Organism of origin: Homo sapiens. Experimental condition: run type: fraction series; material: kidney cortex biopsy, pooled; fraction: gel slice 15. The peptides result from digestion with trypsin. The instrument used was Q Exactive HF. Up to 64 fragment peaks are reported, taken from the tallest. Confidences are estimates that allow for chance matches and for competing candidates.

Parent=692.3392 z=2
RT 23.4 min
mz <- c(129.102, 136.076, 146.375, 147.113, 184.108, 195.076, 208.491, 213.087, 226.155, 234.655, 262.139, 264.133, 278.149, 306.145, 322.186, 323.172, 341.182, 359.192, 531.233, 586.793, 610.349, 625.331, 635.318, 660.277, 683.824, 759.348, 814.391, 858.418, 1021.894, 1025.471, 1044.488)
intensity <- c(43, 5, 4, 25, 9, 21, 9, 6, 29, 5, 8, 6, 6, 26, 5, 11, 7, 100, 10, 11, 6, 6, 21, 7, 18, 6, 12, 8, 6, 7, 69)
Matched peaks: 129.102 [y1-H2O]; 147.113 [y1]; 184.108 [a2]; 195.076 [b2-NH3]; 213.087 [internal DP]; 226.155 [internal PK]; 262.139 [y2]; 322.186 [b3-H2O]; 323.172 [b3-NH3]; 341.182 [y3-H2O]; 359.192 [y3]; 531.233 [y5]; 586.793 [y11²⁺]; 625.331 [b6]; 635.318 [y12²⁺]; 660.277 [y6]; 683.824 [parent-NH3²⁺]; 759.348 [y7]; 858.418 [y8]; 1044.488 [y10]
Hits:
#1 NPKGEVVEGDPDK (99%)
PTMs: none | Calculated monoisotopic mass: 1382.6678 Da | Precursor error: -2.8 ppm | Matched intensity: 82% | Species: Homo sapiens | Neutral mass: 1382.664 Da | Residues whose order the peaks leave open: G4-E5, G9-D10